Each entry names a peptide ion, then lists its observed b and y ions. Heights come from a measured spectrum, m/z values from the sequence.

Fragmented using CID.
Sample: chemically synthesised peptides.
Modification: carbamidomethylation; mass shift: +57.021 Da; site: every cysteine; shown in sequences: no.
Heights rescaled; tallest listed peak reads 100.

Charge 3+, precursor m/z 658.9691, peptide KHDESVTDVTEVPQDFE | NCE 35
- 255.6190 <1> = b4++
- 266.1612 <1> = b2+
- 295.1288 <5> = y2+
- 299.1350 <5> = b5++
- 381.1881 <1> = b3+
- 399.1931 <4> = b7++
- 410.1558 <1> = y3+
- 456.7065 <3> = b8++
- 506.2407 <13> = b9++
- 510.2307 <2> = b4+
- 538.2144 <3> = y4+
- 556.7646 <9> = b10++
- 597.2627 <2> = b5+
- 621.2858 <29> = b11++
- 635.2672 <33> = y5+
- 670.8201 <51> = b12++
- 696.3311 <1> = b6+
- 719.3464 <3> = b13++
- 734.3356 <8> = y6+
- 783.3757 <14> = b14++
- 797.3788 <3> = b7+
- 840.8892 <56> = b15++
- 863.3781 <5> = y7+
- 912.4058 <2> = b8+
- 914.4234 <100> = b16++
- 964.4258 <6> = y8+
- 1011.4742 <1> = b9+
- 1063.4943 <1> = y9+
- 1112.5219 <1> = b10+
- 1178.5211 <1> = y10+
- 1241.5645 <1> = b11+
- 1279.5688 <1> = y11+
- 1340.6328 <1> = b12+
- 1465.6693 <1> = y13+

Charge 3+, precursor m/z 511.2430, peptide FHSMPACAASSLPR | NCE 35
- 175.1190 <2> = y1+
- 193.1315 <1> = y3++
- 236.6475 <1> = y4++
- 252.1072 <1> = b4++
- 272.1717 <18> = y2+
- 280.1635 <2> = y5++
- 285.1346 <5> = b2+
- 300.6336 <1> = b5++
- 315.6821 <3> = y6++
- 336.1521 <3> = b6++
- 351.2007 <6> = y7++
- 372.1666 <1> = b3+
- 385.2558 <20> = y3+
- 416.1674 <33> = b7++
- 431.2160 <7> = y8++
- 451.6860 <32> = b8++
- 466.7346 <3> = y9++
- 472.2878 <25> = y4+
- 487.2046 <100> = b9++
- 503.2071 <4> = b4+
- 515.2609 <1> = y10++
- 530.7206 <26> = b10++
- 559.3198 <55> = y5+
- 574.2366 <21> = b11++
- 600.2599 <1> = b5+
- 624.2972 <4> = y12++
- 630.3569 <36> = y6+
- 630.7786 <36> = b12++
- 671.2970 <9> = b6+
- 679.3050 <3> = b13++
- 692.8267 <2> = y13++
- 701.3940 <20> = y7+
- 831.3276 <7> = b7+
- 861.4247 <1> = y8+
- 902.3647 <7> = b8+
- 932.4619 <1> = y9+
- 973.4019 <1> = b9+
- 1029.5146 <1> = y10+
- 1060.4338 <1> = b10+
- 1260.5500 <1> = b12+

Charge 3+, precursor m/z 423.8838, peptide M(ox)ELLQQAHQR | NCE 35
- 175.1190 <7> = y1+
- 220.6219 <4> = y3++
- 256.1404 <5> = y4++
- 277.0853 <20> = b2+
- 303.1775 <12> = y2+
- 320.1697 <11> = y5++
- 384.1990 <22> = y6++
- 390.1693 <28> = b3+
- 440.7410 <93> = y7++
- 484.2369 <4> = b8++
- 497.2831 <100> = y8++
- 503.2534 <12> = b4+
- 511.2736 <14> = y4+
- 548.2662 <3> = b9++
- 561.8044 <36> = y9++
- 631.3120 <9> = b5+
- 639.3322 <8> = y5+
- 759.3705 <1> = b6+
- 767.3907 <2> = y6+
- 830.4077 <1> = b7+
- 880.4748 <1> = y7+

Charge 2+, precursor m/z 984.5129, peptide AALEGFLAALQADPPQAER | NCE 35
- 304.1616 <1> = y2+
- 375.1987 <2> = y3+
- 385.2082 <1> = b4+
- 442.2296 <1> = b5+
- 503.2572 <1> = y4+
- 506.2463 <1> = y9++
- 589.2980 <1> = b6+
- 598.3069 <1> = y11++
- 600.3100 <3> = y5+
- 690.3675 <1> = y13++
- 697.3628 <100> = y6+
- 702.3821 <3> = b7+
- 773.4192 <6> = b8+
- 792.4125 <1> = y15++
- 812.3897 <16> = y7+
- 844.4564 <13> = b9+
- 856.9338 <1> = y16++
- 883.4268 <12> = y8+
- 913.4758 <1> = y17++
- 957.5404 <17> = b10+
- 1011.4854 <15> = y9+
- 1085.5990 <12> = b11+
- 1124.5695 <9> = y10+
- 1156.6361 <18> = b12+
- 1195.6066 <8> = y11+
- 1266.6437 <5> = y12+
- 1271.6631 <45> = b13+
- 1368.7158 <1> = b14+
- 1379.7278 <2> = y13+
- 1465.7686 <1> = b15+
- 1526.7961 <1> = y14+
- 1583.8176 <1> = y15+
- 1593.8271 <2> = b16+
- 1664.8643 <1> = b17+
- 1793.9069 <2> = b18+

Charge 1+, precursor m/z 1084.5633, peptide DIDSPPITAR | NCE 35
- 344.1452 <1> = b3+
- 347.2037 <1> = y3+
- 431.1772 <1> = b4+
- 460.2878 <1> = y4+
- 528.2300 <1> = b5+
- 557.3406 <1> = y5+
- 625.2828 <1> = b6+
- 654.3933 <10> = y6+
- 738.3668 <1> = b7+
- 741.4254 <100> = y7+
- 839.4146 <1> = b8+
- 856.4523 <1> = y8+
- 910.4517 <1> = b9+
- 969.5364 <22> = y9+